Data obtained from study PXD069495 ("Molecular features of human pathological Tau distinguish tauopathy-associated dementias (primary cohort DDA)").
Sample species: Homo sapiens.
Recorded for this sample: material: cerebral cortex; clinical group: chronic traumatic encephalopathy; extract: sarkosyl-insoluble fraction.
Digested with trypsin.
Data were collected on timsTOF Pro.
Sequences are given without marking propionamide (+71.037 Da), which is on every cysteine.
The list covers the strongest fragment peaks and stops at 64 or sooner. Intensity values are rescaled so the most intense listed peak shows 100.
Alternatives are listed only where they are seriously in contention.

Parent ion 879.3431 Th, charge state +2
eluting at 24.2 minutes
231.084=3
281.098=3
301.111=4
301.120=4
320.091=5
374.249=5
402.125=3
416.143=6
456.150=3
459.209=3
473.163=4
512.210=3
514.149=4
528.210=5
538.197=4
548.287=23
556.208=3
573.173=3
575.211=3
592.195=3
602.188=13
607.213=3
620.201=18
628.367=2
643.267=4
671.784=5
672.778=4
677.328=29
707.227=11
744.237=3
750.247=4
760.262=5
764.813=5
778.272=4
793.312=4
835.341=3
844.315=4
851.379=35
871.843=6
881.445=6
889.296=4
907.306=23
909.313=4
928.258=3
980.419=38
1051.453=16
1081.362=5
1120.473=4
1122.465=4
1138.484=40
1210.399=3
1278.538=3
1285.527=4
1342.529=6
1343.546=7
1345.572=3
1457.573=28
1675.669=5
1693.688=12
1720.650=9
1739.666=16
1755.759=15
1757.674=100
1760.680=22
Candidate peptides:
1. DGGADGM(+15.99)SAECECNIK (99%)
PTMs: oxidation on M7 | Matched intensity: 70% | Bond coverage: 11 of 15 | Protein's organism: Homo sapiens | Precursor neutral mass: 1756.672 Da | Order taken from the database: D1-G2, C13-K16
Labelled peaks:
231.084=3 "?"
281.098=3 "?"
301.111=4 "b4+"
301.120=4 "?"
320.091=5 "internal DGM(+15.99)"
374.249=5 "?"
402.125=3 "?"
416.143=6 "b5+"
456.150=3 "?"
459.209=3 "?"
473.163=4 "b6+"
512.210=3 "?"
514.149=4 "?"
528.210=5 "?"
538.197=4 "?"
548.287=23 "y4+"
556.208=3 "?"
573.173=3 "?"
575.211=3 "?"
592.195=3 "?"
602.188=13 "b7-H2O+"
607.213=3 "?"
620.201=18 "b7+"
628.367=2 "?"
643.267=4 "y10++"
671.784=5 "y11++"
672.778=4 "?"
677.328=29 "y5+"
707.227=11 "b8+"
744.237=3 "?"
750.247=4 "?"
760.262=5 "b9-H2O+"
764.813=5 "y13++"
778.272=4 "b9+"
793.312=4 "y14++"
835.341=3 "?"
844.315=4 "?"
851.379=35 "y6+"
871.843=6 "?"
881.445=6 "?"
889.296=4 "b10-H2O+"
907.306=23 "b10+"
909.313=4 "?"
928.258=3 "?"
980.419=38 "y7+"
1051.453=16 "y8+"
1081.362=5 "b11+"
1120.473=4 "y9-H2O+"
1122.465=4 "?"
1138.484=40 "y9+"
1210.399=3 "b12+"
1278.538=3 "?"
1285.527=4 "y10+"
1342.529=6 "y11+"
1343.546=7 "?"
1345.572=3 "?"
1457.573=28 "y12+"
1675.669=5 "?"
1693.688=12 "?"
1720.650=9 "?"
1739.666=16 "?"
1755.759=15 "?"
1757.674=100 "parent+"
1760.680=22 "?"